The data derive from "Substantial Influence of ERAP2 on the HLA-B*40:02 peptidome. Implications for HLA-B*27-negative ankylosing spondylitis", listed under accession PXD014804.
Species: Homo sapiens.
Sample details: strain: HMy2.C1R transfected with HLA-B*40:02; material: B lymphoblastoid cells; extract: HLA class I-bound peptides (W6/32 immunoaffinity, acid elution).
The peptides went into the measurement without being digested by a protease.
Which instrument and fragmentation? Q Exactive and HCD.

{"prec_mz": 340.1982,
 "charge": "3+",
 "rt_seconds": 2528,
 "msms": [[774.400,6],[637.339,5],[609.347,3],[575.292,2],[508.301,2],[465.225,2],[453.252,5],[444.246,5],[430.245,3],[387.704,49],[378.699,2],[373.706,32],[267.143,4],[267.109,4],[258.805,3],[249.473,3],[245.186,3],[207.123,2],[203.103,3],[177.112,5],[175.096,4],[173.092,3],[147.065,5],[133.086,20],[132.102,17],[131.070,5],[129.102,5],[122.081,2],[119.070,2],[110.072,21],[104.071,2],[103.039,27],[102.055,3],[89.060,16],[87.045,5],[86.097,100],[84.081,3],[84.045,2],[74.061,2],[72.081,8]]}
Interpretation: HETRIHIL - 0.99
PTMs: none | Elemental formula: C45H75N15O12 | Precursor error: +0.8 ppm | Organism: Homo sapiens | Order not fixed by the main ion series: H1-E2, T3-I5
What each peak is:
| m/z | ion |
|---|---|
| 74.061 | imm(T) |
| 84.045 | imm(E-H2O) |
| 86.097 | imm(L/I) |
| 102.055 | imm(E) |
| 110.072 | imm(H) |
| 132.102 | y1 |
| 245.186 | y2 |
| 267.109 | b2 |
| 378.699 | b6-H2O^2+ |
| 387.704 | b6^2+ |
| 444.246 | b7^2+ |
| 508.301 | TRIH internal |
| 609.347 | a5 |
| 637.339 | b5 |
| 774.400 | b6 |